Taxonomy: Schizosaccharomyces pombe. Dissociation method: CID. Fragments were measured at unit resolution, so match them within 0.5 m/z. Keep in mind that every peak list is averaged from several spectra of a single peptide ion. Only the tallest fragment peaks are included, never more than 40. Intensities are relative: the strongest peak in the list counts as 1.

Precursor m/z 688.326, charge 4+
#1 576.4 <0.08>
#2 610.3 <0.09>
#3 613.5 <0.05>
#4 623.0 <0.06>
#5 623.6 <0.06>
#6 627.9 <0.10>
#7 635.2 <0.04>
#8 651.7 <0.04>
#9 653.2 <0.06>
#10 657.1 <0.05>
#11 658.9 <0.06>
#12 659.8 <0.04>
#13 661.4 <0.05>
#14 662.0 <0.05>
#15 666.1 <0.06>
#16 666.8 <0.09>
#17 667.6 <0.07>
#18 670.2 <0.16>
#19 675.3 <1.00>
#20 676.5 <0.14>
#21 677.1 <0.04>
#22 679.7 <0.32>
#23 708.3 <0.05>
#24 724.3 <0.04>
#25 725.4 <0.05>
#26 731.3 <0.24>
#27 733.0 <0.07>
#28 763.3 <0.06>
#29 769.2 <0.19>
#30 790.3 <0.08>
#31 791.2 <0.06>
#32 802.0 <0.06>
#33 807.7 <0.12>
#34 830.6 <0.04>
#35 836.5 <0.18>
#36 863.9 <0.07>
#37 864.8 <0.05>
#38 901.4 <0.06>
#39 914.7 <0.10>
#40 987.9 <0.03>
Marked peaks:
mz,ion
733.0,y12++
914.7,y15++ +TFD
610.3,y15+++
731.3,y18+++ +DTF
769.2,y19+++ +N
807.7,y20+++ +D
836.5,y21+++ +S
675.3,b6
Match: ENSDNDTFTFDLSNFHSQIIHLR
Reliability: confident
Alternatives: none in contention
Modified residues: none | Monoisotopic mass: 2749.2732 Da | Matched intensity: 47% | Cleavages seen: 7 of 22 | Protein: GTPase-activating protein gyp2 (gyp2, O94711) | Taxon: Schizosaccharomyces pombe | Residues the ladder does not order: E1-N2, T7-F8, T9-D11, L12-R23